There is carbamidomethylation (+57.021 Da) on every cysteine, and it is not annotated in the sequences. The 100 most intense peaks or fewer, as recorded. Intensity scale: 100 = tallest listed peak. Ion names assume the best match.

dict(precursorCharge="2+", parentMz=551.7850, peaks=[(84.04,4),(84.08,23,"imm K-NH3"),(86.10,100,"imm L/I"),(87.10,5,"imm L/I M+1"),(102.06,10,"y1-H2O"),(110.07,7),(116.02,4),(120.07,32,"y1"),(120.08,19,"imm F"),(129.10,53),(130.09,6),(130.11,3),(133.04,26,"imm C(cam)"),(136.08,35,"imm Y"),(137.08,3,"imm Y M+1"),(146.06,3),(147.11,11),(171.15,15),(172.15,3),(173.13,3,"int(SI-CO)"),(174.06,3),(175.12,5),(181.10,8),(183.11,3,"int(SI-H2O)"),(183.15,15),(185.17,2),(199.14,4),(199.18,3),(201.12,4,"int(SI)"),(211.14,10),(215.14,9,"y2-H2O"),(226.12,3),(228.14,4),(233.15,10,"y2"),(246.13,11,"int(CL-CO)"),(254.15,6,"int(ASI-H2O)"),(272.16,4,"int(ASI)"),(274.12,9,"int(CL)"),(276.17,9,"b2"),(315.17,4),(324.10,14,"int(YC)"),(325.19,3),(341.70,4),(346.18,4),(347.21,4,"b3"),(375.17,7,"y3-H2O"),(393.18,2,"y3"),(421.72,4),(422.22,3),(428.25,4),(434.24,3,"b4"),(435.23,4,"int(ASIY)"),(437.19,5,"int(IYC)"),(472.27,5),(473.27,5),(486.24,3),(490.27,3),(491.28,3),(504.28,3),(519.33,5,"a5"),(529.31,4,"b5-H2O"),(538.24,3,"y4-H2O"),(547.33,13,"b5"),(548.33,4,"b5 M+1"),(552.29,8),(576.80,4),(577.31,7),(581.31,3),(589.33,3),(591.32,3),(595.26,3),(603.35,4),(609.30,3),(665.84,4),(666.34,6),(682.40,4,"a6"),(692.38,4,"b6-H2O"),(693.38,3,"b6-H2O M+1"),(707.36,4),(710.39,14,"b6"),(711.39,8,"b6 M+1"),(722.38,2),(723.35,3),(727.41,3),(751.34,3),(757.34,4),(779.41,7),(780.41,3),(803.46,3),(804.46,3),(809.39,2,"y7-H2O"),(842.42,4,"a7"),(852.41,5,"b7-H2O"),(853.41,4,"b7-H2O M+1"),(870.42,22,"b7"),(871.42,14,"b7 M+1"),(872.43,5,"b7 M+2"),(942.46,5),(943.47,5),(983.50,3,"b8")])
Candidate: FKASIYCLT
Estimated confidence: high
Also possible: n/a
Mods: only the fixed ones; Monoisotopic mass: 1101.5529 Da; Mass error: +2.3 ppm; Precursor neutral mass: 1101.555 Da; Residues whose order the peaks leave open: F1-K2

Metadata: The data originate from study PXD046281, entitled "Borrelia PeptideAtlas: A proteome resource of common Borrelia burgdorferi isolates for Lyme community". The biological material was derived from Borreliella burgdorferi. Conditions of this sample: run type: fraction series; strain: B31-5A4; extract: total proteome, high pH reversed-phase fractionation; fraction: fraction 10.